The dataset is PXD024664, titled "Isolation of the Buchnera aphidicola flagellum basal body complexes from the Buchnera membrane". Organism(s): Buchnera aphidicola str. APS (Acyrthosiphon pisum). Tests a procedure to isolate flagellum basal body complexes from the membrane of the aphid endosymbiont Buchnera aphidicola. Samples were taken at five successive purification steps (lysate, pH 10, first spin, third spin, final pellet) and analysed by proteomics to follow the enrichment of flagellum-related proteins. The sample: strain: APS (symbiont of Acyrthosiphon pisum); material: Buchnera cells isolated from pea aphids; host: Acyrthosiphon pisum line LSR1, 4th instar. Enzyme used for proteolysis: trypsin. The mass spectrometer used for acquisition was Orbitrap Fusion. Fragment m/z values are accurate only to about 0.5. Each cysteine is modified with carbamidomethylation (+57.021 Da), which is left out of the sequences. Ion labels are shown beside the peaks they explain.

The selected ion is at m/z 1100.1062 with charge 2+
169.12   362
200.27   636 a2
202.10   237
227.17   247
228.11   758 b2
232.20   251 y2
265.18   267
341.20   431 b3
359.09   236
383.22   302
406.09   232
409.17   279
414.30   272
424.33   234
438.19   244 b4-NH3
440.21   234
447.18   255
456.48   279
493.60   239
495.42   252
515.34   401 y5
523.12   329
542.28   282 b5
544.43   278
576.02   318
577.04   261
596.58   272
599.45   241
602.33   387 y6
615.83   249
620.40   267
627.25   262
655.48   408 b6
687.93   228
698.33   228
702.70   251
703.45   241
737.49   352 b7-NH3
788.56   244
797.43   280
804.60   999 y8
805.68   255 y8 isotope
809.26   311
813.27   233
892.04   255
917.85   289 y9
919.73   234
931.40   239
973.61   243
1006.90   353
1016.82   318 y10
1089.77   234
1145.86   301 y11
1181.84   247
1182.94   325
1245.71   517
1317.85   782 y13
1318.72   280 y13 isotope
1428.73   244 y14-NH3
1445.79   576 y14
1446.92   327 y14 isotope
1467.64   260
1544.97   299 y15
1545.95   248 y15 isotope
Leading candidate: NLINSLVQGDEVITTSGLLGR - almost certain, 99%
Error: +3.3 ppm; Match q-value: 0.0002; Stretches of unproven order: N1-L2, N4-S5, G9-D10, G17-L19, G20-R21